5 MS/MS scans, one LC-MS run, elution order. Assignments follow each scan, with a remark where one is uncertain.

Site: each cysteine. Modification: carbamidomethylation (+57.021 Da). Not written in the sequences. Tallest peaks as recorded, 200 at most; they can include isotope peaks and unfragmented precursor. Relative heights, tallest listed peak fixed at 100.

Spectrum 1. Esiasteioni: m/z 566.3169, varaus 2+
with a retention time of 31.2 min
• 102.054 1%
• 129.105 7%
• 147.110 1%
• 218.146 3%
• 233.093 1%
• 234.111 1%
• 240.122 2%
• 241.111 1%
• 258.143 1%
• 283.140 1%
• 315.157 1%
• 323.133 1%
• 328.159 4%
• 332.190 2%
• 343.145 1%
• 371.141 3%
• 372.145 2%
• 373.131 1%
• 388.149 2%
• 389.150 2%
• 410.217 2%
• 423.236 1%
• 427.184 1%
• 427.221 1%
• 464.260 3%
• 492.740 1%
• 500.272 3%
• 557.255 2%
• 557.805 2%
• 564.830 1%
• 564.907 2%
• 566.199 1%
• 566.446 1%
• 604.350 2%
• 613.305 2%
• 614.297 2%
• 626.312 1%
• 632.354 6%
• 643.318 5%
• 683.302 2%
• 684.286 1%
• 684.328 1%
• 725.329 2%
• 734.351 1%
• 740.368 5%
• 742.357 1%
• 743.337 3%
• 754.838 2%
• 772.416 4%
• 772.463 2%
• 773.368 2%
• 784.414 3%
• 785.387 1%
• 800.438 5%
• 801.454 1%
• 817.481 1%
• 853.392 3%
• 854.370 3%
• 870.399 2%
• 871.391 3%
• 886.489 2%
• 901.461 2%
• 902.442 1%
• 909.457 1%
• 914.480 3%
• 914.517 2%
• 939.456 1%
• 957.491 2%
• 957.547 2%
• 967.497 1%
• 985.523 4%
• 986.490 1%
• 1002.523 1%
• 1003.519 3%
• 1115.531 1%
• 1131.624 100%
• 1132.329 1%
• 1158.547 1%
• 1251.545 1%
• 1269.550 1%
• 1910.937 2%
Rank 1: (-17.03)-QPVRPAPANAK [70%]
Peak labels: 1131.624: precursor; 632.354: b(6); 800.438: b(8); 985.523: b(10); 218.146: y(2); 500.272: y(5); 464.260: b(4); 914.480: b(9); 604.350: a(6); 557.805: precursor-NH3 2+; 332.190: y(3); 886.489: a(9); 147.110: y(1); 967.497: b(10)-H2O

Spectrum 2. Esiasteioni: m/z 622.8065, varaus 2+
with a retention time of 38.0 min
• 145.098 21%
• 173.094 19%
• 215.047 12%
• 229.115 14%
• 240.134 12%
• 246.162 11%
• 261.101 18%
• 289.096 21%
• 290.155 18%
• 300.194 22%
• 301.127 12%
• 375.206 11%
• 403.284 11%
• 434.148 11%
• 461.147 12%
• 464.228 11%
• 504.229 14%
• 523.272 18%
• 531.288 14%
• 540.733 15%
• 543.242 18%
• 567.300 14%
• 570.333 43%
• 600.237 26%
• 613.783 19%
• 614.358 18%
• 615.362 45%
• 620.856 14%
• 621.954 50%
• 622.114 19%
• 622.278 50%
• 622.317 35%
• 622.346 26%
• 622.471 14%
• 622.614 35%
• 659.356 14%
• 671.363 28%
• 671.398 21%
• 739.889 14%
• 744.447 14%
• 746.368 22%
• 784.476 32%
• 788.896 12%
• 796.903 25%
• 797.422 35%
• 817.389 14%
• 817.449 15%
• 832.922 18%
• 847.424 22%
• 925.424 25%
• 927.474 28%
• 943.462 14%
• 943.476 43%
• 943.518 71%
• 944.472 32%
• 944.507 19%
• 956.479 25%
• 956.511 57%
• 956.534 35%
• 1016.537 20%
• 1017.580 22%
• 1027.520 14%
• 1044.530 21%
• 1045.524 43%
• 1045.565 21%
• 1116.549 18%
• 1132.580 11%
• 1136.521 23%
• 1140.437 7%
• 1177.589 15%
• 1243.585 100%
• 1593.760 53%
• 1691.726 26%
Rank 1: unassigned

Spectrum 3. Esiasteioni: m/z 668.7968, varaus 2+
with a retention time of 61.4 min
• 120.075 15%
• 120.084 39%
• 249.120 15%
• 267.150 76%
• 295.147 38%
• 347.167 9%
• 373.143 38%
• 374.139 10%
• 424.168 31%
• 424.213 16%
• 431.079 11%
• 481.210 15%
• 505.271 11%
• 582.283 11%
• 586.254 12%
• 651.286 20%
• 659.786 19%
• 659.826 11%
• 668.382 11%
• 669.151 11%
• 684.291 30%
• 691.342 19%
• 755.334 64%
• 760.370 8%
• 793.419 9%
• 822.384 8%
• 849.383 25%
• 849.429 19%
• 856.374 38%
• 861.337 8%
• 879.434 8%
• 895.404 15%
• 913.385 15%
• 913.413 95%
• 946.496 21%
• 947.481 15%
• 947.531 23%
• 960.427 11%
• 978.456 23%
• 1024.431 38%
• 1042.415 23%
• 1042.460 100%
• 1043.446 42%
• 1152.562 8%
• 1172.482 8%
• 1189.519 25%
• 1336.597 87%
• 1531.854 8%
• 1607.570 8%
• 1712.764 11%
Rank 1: unidentified

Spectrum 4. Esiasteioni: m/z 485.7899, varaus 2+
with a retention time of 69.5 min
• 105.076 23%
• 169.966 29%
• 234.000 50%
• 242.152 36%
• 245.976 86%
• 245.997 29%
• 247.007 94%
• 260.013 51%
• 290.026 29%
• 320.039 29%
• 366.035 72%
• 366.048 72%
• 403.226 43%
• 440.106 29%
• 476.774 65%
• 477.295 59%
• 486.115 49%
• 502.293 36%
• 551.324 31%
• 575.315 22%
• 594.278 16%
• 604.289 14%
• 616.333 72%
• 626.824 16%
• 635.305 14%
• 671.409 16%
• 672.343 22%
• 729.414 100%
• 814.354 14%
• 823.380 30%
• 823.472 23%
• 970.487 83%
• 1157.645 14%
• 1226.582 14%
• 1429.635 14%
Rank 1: QLLNVIDR [75%]
Peak labels: 729.414: y(6); 616.333: y(5); 476.774: precursor-H2O 2+; 403.226: y(3); 242.152: b(2); 502.293: y(4)

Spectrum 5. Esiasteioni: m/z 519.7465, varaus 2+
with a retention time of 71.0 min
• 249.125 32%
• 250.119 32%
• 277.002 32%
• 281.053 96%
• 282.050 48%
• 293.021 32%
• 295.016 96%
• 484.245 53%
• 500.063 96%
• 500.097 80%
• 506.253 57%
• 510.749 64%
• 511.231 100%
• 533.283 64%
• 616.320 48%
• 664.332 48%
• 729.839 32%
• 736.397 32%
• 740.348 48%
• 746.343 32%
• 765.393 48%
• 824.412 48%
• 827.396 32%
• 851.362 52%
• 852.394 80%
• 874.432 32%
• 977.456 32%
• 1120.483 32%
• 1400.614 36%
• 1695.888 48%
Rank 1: WSTMLMNR [75%]
Peak labels: 511.231: precursor-NH3 2+; 852.394: y(7); 510.749: precursor-H2O 2+; 533.283: y(4); 664.332: y(5)

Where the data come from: Sample: Fasciola hepatica. The study characterises the protein cargo of extracellular vesicles released in vitro by adult Fasciola hepatica and isolated by a gravity flow dialysis method, comparing it with vesicles from differential centrifugation, and tests their immunomodulatory effects on murine dendritic cells. The deposited data are a shotgun proteomics identification of the gravity-flow vesicles. Recorded for this sample: material: extracellular vesicles from excretory-secretory products; time: adult stage, 5 h culture; extract: gravity flow dialysis isolation. The protein sample was treated with trypsin for digestion.